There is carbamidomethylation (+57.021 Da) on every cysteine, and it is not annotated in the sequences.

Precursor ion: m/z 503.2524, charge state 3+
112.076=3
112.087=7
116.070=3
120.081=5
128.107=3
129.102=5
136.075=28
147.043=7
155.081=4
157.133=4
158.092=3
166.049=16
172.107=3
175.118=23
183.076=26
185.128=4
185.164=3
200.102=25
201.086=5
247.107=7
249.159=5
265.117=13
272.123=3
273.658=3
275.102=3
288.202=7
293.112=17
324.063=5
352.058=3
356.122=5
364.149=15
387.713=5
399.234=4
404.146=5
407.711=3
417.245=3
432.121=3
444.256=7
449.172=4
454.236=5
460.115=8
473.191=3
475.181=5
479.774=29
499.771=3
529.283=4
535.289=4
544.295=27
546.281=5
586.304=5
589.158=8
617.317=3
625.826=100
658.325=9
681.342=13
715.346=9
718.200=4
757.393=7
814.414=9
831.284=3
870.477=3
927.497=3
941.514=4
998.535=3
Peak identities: 175.12 = y1 +R, 387.71 = y6^2, 444.26 = y7^2 +I, 479.77 = y8^2 +A, 544.30 = y9^2 +E, 625.83 = y10^2 +Y, 158.09 = y1-17, 757.39 = y6-17, 870.48 = y7-17, 941.51 = y8-17, 535.29 = y9-18^2, 617.32 = y10-17^2, 681.34 = y11-17^2, 404.15 = b3-17, 157.13 = internal-AI-28, 183.08 = internal-EA-18, 185.13 = internal-AI, 201.09 = internal-EA, 265.12 = internal-YE-28, 275.10 = internal-YE-18, 293.11 = internal-YE, 364.15 = internal-YEA, 112.09 = imm(R-17), 136.08 = imm(Y)
Interpretation: EQYEAIAEKN(+0.98)RR
How sure: 0.45
Other contenders: EQYEALAEKN(+0.98)RR (0.45)
Neutral mass: 1506.735 Da

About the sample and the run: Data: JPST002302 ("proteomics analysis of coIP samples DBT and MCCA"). Sample species: Mus musculus. Experimental condition: genotype: wild type; treatment: anti-MCCA antibody pull-down. Cleavage enzyme: trypsin. Acquired on Q Exactive with HCD.